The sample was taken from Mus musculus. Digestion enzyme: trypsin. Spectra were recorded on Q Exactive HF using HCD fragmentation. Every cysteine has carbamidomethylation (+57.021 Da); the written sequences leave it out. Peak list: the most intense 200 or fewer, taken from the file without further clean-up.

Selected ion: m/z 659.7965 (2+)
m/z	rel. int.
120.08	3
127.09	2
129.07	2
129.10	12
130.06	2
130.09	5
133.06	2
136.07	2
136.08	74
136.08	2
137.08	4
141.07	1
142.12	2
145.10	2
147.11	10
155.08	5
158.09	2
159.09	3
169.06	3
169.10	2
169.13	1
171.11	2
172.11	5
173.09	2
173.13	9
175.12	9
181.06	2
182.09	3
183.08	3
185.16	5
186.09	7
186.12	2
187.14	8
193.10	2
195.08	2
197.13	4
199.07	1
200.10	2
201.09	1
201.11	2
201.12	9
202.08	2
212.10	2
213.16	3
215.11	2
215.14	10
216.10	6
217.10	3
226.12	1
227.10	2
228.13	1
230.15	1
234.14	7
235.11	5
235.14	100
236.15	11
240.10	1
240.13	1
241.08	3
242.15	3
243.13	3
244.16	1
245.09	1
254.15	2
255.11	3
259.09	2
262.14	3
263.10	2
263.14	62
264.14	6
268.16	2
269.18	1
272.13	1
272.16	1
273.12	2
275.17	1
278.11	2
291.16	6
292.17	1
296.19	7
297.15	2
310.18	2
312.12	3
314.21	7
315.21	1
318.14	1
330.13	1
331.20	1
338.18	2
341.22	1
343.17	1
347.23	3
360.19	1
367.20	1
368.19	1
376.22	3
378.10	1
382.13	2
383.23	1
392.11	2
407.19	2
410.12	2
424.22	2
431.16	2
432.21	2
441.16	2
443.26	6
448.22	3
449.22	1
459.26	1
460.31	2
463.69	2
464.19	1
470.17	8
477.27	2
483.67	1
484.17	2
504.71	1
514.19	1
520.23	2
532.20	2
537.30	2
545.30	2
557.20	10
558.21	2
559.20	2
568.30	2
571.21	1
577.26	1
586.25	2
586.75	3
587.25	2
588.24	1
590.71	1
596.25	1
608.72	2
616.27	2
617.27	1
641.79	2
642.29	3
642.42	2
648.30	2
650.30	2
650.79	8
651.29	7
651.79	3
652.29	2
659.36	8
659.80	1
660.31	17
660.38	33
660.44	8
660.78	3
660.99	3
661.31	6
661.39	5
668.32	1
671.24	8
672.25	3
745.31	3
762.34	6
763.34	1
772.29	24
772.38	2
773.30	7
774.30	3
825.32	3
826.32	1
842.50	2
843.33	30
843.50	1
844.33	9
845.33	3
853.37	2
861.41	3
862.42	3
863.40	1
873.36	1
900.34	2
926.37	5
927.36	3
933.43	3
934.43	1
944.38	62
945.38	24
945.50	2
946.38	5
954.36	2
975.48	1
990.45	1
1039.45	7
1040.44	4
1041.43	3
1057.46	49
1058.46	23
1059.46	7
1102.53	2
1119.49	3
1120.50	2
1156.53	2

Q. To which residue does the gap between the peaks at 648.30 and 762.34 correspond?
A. The observed gap, 114.04, agrees with the residue mass of asparagine (N), 114.04.

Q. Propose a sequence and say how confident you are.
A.
1. QAEEVNAEWDK, probability 99%

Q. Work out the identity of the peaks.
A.
ion	m/z
b9	1057.46
b9 isotope	1058.46
y1-H2O	129.10
y1	147.11
p-H2O^2+	650.79
b9-H2O	1039.45
p-H2O^2+ isotope	651.29
y6	762.34
a2	172.11
y1-NH3	130.09
y3	448.22
p-H2O^2+ 2nd isotope	651.79
y7	861.41
b3-NH3	312.12
y6-NH3	745.31
imm(W)	159.09
y2	262.14
b2-H2O	182.09
y7 isotope	862.42
b2-NH3	183.08
y9	1119.49
y5	648.30
p-H2O^2+ 3rd isotope	652.29
y9 isotope	1120.50
b4-NH3	441.16
b2	200.10
b8-H2O	853.37
y4	577.26
y6 isotope	763.34
p^2+	659.80
y8	990.45
y3 isotope	449.22

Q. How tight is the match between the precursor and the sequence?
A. The calculated m/z is 659.7991, so the error is -4.0 ppm.

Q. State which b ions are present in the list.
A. b2 and b9.

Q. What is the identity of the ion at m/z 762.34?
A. The m/z 762.34 peak is y6, meaning the last 6 residues (NAEWDK), charge 1+.